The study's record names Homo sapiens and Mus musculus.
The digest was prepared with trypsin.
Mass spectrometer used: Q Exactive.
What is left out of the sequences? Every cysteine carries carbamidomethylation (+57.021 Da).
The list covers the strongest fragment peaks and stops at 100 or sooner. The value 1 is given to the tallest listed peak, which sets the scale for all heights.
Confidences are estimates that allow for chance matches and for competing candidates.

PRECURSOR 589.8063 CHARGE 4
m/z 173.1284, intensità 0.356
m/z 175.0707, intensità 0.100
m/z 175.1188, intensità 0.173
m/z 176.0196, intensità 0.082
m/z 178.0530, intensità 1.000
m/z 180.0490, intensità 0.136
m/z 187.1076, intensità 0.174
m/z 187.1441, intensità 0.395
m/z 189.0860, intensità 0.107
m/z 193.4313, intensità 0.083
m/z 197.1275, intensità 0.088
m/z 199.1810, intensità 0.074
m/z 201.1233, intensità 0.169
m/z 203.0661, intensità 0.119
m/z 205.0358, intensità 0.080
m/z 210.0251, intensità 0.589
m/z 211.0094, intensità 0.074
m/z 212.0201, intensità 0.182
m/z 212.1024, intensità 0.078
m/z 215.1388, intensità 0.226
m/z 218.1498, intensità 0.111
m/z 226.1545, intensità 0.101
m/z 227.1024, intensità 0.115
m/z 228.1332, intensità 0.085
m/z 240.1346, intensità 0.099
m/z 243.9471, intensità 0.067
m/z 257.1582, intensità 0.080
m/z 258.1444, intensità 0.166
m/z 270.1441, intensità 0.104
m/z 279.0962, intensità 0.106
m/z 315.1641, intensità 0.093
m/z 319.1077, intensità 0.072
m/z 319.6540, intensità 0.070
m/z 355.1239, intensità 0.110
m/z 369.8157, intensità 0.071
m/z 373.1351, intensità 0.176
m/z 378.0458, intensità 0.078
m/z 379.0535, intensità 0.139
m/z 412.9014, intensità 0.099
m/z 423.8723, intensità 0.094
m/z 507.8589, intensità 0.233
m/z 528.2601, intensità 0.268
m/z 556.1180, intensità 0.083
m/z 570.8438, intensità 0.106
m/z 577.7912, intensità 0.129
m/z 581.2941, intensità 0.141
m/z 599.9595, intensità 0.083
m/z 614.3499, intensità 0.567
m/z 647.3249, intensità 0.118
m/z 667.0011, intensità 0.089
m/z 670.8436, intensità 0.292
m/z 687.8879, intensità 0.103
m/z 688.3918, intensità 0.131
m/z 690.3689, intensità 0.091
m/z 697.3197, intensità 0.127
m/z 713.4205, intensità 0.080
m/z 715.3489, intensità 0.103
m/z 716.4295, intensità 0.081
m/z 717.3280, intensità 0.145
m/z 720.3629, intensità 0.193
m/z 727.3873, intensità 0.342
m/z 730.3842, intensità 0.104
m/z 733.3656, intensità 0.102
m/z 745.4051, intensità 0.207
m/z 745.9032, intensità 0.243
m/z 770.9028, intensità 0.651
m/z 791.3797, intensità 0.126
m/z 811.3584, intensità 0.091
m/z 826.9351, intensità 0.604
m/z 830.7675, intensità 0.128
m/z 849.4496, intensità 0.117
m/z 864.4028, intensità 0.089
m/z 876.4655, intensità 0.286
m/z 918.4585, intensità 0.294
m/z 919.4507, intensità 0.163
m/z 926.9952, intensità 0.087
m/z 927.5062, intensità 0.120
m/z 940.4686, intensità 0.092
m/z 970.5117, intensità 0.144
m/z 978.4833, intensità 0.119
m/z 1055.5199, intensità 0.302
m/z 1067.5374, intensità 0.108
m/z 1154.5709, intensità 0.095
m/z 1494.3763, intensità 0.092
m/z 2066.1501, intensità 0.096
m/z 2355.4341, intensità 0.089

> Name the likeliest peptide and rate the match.
LTSDSTVYDYAGKNKVPELQK
Confidence: 99%

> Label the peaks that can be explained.
a_2+ = 187.1441; b_2-H2O+ = 197.1275; b_2+ = 215.1388; y_2-NH3+ = 258.1444; y_10++ = 570.8438; y_5+ = 614.3499; y_12++ = 687.8879; y_12++ isotope = 688.3918; y_6+ = 713.4205; y_13++ = 745.4051; y_13++ isotope = 745.9032; y_14++ = 826.9351; y_15++ = 876.4655; y_16++ = 926.9952; y_17++ = 970.5117

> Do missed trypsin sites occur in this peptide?
2 in total, after K13 and K15.